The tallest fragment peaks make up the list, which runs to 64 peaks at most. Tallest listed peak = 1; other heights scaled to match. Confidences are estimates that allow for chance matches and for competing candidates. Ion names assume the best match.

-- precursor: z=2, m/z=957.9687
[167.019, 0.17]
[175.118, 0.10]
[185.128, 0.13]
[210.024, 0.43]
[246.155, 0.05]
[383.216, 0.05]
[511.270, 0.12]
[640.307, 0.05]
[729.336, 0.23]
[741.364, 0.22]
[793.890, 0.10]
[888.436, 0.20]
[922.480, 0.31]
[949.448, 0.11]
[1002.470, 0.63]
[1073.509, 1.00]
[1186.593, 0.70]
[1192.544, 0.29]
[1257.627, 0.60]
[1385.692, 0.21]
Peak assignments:
m/z 175.118: y1
m/z 185.128: b2
m/z 246.155: y2
m/z 383.216: y3
m/z 511.270: y4
m/z 640.307: y5
m/z 729.336: b7
m/z 741.364: y6
m/z 888.436: y7
m/z 949.448: precursor-NH3++
m/z 1002.470: y8
m/z 1073.509: y9
m/z 1186.593: y10
m/z 1257.627: y11
m/z 1385.692: y12
Potential peptides:
#1 LAESEQALANFTEQHAR (very high, 99%)
Modified residues: none
Calculated mass: 1913.9232 Da
Error: -0.2 ppm
Matched intensity: 77%
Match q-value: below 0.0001
Protein: Valine--tRNA ligase (valS, Q88P76)
Organism: Pseudomonas putida

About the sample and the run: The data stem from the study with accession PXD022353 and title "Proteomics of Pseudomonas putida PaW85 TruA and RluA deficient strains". The biological source of the sample is Pseudomonas putida KT2440. Sample conditions: strain: PaW85 (KT2440 isogenic); material: whole cells; genotype: rluA deletion; medium: M9 glucose + casamino acids; time: mid-log phase. Digest: trypsin. Mass spectrometer used: LTQ Orbitrap XL.